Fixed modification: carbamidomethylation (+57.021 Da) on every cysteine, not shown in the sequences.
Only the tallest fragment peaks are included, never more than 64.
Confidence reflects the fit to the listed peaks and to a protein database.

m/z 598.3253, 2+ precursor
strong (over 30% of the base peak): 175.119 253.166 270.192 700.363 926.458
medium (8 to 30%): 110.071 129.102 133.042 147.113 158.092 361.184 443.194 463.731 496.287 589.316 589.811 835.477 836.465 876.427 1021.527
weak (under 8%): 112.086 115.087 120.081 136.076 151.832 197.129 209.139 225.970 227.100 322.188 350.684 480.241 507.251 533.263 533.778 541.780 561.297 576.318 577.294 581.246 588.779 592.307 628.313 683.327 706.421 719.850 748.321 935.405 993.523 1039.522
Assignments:
- y(1), 175.119
- y(3), 361.184
- y(6), 700.363
- y(6)++, 350.684
- y(8), 926.458
- y(8)++, 463.731
- y(9)++, 541.780
- b(2), 270.192
- b(4), 496.287
- b(6), 706.421
- b(7), 835.477
- b(9), 1021.527
- y(1)-NH3, 158.092
- y(6)-NH3, 683.327
- y(9)-NH3++, 533.263
- b(2)-NH3, 253.166
- b(5)-NH3, 576.318
- precursor-H2O++, 589.316
- precursor-NH3++, 589.811
- imm(R-NH3), 112.086
Match: IRPEPLEGER
Reliability: 99%
Modified residues: none | Formula: C51H86N16O17 | Calculated mass: 1194.6357 Da | Error: +0.3 ppm | Bond coverage: 6 of 9 | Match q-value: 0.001 | Order not shown by the fragments: P3-E4, P5-L6, G8-E9

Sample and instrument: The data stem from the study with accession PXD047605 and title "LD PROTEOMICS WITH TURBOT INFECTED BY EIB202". Sample species: Scophthalmus maximus. Sample details: material: liver lipid droplets; time: 48 hours post-injection; treatment: PBS injection (control). Peptides were produced with trypsin as the protease. Measured on Q Exactive HF (HCD).